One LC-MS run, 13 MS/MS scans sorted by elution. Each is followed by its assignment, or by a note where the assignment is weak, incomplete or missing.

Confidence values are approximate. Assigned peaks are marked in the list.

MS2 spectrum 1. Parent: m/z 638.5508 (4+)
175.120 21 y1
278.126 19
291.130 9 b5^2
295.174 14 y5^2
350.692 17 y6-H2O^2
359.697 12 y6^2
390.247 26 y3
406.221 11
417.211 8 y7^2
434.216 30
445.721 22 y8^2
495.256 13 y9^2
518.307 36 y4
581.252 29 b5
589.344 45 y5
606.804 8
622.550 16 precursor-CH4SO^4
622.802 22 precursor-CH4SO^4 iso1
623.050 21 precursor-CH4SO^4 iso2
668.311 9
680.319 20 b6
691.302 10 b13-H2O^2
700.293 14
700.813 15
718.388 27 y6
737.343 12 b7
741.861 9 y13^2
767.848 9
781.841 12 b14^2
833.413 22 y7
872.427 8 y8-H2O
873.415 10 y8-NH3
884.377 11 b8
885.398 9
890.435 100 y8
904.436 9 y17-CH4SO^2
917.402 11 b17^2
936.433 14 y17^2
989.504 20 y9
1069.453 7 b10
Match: (+27.99)-HQGVMVGM(+15.99)GQKDSYVGDEAQSKR
Probability correct: 0.85
Other contenders: none

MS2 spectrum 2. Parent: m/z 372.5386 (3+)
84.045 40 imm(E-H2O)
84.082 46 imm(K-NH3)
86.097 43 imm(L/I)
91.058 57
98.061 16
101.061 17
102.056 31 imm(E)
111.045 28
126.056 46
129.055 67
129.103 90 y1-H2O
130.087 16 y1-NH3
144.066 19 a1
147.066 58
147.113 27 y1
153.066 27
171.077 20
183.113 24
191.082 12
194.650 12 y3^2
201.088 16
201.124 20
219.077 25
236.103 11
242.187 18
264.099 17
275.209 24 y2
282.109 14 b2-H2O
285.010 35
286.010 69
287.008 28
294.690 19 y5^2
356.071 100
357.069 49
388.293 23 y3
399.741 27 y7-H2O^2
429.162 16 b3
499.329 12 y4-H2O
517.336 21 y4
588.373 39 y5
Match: (+42.01)-EQEVAELKK
Probability correct: 0.85
Other contenders: none

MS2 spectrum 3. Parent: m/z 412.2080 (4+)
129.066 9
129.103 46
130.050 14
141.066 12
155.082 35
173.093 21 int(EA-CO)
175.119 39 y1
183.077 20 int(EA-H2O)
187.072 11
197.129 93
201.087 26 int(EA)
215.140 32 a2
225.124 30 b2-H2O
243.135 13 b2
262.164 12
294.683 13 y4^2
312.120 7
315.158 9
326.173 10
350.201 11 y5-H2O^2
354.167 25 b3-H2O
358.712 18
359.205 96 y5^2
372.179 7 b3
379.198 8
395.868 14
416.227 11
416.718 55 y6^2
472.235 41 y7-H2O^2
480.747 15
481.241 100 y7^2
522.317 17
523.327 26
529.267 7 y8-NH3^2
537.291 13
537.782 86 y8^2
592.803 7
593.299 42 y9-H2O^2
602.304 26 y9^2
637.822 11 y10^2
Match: ELEAELEDERKQ(+0.98)R
Probability correct: 0.90
Other contenders: none

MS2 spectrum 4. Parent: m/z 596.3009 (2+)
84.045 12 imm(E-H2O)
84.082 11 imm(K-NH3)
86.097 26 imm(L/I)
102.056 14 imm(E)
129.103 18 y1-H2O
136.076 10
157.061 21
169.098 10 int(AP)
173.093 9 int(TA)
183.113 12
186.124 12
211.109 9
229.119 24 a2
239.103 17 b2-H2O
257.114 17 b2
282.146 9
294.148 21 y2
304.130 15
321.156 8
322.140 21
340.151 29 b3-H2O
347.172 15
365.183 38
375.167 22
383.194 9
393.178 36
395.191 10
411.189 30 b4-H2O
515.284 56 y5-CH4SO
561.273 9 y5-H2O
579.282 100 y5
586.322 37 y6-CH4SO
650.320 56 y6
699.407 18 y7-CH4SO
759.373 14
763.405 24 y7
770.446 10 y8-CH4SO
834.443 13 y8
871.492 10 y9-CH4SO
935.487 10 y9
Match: (+27.99)-EVTALAPSTM(+15.99)K
Probability correct: 0.75
Other contenders: none

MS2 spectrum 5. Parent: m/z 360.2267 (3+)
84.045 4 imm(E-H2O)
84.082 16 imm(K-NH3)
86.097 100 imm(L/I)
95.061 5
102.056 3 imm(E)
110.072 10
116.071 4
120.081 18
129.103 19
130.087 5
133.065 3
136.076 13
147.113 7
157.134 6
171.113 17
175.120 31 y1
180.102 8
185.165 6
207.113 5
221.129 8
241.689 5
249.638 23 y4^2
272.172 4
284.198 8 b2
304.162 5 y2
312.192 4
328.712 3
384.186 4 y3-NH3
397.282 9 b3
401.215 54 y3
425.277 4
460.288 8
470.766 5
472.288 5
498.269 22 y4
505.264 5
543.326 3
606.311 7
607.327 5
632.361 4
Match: (+42.01)-IKIIAPPER
Probability correct: 0.90
Other contenders: none

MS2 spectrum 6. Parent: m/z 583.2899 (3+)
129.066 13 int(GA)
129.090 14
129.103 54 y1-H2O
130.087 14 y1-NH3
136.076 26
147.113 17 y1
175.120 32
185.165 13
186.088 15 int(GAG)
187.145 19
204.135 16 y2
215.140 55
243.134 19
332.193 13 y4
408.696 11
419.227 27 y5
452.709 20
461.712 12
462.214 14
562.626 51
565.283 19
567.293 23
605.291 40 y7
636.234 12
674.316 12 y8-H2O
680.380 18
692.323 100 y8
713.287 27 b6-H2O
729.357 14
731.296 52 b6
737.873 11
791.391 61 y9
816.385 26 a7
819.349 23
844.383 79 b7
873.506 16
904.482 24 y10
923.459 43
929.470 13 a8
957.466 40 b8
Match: DERNQ(+0.98)SIIVSGESGAGK
Probability correct: 0.55
Other contenders: DERN(+0.98)QSIIVSGESGAGK [0.40]
The fragments leave the site open.

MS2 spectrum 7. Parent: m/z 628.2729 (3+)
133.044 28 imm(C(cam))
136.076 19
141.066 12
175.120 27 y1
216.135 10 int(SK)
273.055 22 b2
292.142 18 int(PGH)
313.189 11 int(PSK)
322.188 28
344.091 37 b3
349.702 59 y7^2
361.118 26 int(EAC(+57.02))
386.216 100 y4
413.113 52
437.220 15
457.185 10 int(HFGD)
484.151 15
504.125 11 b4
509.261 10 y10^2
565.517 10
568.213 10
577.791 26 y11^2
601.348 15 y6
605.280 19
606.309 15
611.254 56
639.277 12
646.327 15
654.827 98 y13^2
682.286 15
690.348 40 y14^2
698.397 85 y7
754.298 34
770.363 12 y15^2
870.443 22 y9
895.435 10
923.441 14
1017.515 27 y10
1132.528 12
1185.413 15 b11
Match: C(+39.99)EAC(+57.02)APGHFGDPSKPGGR
Probability correct: 0.75
Other contenders: none

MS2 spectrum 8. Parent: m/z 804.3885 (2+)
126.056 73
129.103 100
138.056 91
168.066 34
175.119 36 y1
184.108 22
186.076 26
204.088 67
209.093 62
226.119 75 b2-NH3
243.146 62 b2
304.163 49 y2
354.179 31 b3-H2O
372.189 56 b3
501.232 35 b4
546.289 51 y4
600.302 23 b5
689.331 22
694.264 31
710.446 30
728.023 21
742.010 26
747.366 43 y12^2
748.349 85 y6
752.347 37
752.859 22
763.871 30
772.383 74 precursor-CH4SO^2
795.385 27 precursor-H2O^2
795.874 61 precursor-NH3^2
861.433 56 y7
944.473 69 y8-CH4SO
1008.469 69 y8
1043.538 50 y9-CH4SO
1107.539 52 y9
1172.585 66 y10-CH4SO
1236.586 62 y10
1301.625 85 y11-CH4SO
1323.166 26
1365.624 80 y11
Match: NKQ(+0.98)EVM(+15.99)ISDLEER
Probability correct: 0.99
Other contenders: none

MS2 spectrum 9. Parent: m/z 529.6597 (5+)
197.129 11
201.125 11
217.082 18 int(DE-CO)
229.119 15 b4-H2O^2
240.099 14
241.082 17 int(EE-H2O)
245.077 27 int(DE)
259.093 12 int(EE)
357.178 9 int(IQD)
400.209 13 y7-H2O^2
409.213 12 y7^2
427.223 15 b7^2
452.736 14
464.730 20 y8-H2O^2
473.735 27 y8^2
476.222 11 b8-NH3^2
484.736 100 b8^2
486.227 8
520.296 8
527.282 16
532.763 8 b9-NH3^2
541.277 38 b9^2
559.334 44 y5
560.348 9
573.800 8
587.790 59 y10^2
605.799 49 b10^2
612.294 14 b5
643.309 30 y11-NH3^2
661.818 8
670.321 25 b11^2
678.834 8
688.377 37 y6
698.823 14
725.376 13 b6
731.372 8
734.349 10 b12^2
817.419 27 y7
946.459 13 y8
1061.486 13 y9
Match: KM(+15.99)QAHIQDLEEQLDEEEGARQK via the M+3 peak
Probability correct: 0.95
Other contenders: none

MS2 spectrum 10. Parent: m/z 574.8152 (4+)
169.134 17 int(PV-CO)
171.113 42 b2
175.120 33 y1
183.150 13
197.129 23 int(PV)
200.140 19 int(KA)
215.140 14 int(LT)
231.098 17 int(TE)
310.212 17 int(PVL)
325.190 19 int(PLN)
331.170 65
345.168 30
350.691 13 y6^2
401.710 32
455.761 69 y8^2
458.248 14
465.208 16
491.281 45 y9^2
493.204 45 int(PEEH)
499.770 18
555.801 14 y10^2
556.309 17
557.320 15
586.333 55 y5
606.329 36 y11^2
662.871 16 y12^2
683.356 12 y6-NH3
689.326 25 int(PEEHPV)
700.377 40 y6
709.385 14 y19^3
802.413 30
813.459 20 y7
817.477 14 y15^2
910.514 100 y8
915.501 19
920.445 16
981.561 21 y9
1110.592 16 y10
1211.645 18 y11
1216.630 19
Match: VAPEEHPVLLTEAPLNPKAN(+0.98)R
Probability correct: 0.95
Other contenders: none

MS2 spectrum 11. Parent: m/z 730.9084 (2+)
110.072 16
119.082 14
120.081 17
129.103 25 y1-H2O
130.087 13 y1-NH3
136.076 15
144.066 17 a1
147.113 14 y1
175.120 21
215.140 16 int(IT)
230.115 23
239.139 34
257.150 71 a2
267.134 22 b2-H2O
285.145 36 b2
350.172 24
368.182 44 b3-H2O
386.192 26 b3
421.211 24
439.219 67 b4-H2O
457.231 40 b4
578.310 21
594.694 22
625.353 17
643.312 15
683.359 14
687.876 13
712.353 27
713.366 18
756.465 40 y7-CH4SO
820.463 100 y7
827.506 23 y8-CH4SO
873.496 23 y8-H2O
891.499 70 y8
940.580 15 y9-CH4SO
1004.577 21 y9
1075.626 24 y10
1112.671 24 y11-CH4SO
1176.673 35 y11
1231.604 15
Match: (+42.01)-EITALAPSTM(+15.99)KIK
Probability correct: 0.80
Other contenders: (+42.01)-EITALAP(+15.99)STMKIK [0.05]
The fragments leave the site open.

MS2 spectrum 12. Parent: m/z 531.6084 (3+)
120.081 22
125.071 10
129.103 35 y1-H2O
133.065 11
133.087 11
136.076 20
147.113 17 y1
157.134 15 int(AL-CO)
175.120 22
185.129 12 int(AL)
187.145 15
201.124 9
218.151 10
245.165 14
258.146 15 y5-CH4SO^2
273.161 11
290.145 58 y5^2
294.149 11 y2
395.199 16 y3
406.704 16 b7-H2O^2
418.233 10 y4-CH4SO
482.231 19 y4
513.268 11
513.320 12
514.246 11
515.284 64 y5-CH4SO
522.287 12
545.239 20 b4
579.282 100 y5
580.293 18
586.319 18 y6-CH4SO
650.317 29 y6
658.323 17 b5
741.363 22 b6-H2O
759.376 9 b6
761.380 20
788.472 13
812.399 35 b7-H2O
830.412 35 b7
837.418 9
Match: (+27.99)-MQKEITALAPSTM(+15.99)K
Probability correct: 0.85
Other contenders: none

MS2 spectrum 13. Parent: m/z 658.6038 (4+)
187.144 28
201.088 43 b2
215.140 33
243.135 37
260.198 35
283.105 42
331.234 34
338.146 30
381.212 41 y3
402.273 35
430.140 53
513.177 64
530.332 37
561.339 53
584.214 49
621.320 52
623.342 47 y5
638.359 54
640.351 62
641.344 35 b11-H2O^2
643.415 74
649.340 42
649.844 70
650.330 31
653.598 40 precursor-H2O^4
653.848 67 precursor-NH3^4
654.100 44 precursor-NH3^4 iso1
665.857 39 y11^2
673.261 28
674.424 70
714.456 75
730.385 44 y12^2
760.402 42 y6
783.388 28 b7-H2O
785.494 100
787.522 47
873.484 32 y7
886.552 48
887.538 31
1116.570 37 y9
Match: EALEKTEKQLETIDQLHLEYAK via the M+2 peak
Probability correct: 0.90
Other contenders: none

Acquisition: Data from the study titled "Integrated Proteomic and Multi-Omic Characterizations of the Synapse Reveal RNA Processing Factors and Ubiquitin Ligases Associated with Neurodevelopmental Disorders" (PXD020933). Species listed for the study: Homo sapiens and Mus musculus. Sample details: material: cortex; genotype: wild type; treatment: immunoprecipitation with anti-CUL3; time: adult; extract: immunoprecipitate. Digestion was done with trypsin. The fragmentation method was HCD, and the measurements were made on Q Exactive.